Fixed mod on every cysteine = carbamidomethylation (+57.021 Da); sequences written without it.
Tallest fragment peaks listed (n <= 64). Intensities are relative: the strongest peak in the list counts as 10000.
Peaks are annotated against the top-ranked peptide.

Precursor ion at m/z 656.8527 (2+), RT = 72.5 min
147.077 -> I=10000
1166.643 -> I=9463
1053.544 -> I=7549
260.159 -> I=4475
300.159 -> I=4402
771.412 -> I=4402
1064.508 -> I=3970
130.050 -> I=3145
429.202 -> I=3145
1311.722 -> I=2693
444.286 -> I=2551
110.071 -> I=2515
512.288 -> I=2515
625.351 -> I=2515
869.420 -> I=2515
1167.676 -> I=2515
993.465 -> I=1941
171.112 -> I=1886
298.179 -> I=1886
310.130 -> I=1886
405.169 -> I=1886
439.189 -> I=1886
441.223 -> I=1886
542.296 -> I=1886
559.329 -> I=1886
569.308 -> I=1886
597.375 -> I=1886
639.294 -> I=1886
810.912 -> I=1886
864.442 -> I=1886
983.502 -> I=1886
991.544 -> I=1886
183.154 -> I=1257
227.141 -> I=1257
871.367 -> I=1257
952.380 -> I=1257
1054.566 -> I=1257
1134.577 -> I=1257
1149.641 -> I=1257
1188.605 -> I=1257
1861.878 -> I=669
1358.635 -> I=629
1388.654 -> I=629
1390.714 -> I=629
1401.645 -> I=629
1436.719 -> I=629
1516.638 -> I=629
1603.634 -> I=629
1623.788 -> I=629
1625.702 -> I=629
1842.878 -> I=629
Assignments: {"y1 +Q": 147.077, "y2 +I": 260.159, "y4 +LA": 444.286, "y7 +PTE": 771.412, "b2 +IG": 171.112, "b3 +E": 300.159, "b8": 869.420, "b10 +LA": 1053.544, "b11 +I": 1166.643, "y1-NH3": 130.050, "int(PTELAI)": 625.351}
Candidate: IGELEPTELAIQ
Estimated confidence: 99%
Modified residues: none; Elemental formula: C58H97N13O21; Monoisotopic mass: 1311.6922 Da; Mass error: -1.0 ppm; Cleavages seen: 6 of 11; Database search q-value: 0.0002; Measured neutral mass: 1311.691 Da; Peptide ends: one end was not made by the enzyme; Order not fixed by the main ion series: I1-G2, L4-E5, P6-E8, L9-A10

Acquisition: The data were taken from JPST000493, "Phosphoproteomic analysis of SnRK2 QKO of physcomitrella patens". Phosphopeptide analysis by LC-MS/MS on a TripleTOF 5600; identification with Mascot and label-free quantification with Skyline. Cleavage enzyme: trypsin. The experiment used TripleTOF 5600 as its mass spectrometer.